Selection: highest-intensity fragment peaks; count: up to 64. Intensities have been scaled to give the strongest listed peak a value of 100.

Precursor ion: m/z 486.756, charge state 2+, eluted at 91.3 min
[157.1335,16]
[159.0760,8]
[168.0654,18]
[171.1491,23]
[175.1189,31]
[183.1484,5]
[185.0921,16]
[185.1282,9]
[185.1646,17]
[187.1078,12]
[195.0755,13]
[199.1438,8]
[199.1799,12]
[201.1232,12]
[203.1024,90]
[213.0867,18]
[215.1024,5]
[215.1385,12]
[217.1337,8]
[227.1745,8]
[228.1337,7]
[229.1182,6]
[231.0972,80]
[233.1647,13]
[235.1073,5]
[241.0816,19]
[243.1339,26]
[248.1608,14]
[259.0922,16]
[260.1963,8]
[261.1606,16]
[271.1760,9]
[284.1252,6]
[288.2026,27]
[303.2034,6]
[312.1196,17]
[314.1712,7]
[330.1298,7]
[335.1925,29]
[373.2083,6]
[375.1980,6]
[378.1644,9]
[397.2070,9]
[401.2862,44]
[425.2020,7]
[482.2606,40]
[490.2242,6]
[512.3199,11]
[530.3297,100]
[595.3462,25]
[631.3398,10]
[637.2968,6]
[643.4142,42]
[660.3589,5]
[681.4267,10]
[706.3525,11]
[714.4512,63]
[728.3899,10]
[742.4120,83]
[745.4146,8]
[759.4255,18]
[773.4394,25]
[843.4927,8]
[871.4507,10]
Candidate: TEFLFSTK
Probability: 0.99
Calculated monoisotopic mass: 971.4964 Da | Intensity explained: 32% | Backbone bonds with an ion: 6 of 7 | Source protein: Iron-sulfur cluster carrier protein (mrp, O66946) | Organism: Aquifex aeolicus | Peptide ends: one end was not made by the enzyme | Order not fixed by the main ion series: T7-K8
Assignments: {"248.1608": "y2", "335.1925": "y3", "482.2606": "y4", "595.3462": "y5", "742.4120": "y6", "871.4507": "y7", "231.0972": "b2", "378.1644": "b3", "213.0867": "b2-H2O", "203.1024": "a2"}

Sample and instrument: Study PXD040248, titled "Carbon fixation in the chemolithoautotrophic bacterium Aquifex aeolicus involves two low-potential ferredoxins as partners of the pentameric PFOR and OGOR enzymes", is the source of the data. Sample from Aquifex aeolicus. Conditions of this sample: strain: VF5; material: cells; medium: SME mineral medium with thiosulfate under H2/CO2; time: late exponential phase; extract: total protein extract (5% SDS), S-Trap digestion. Peptides were generated by digestion with trypsin. For these measurements the instrument was Q Exactive and fragmentation was done by HCD.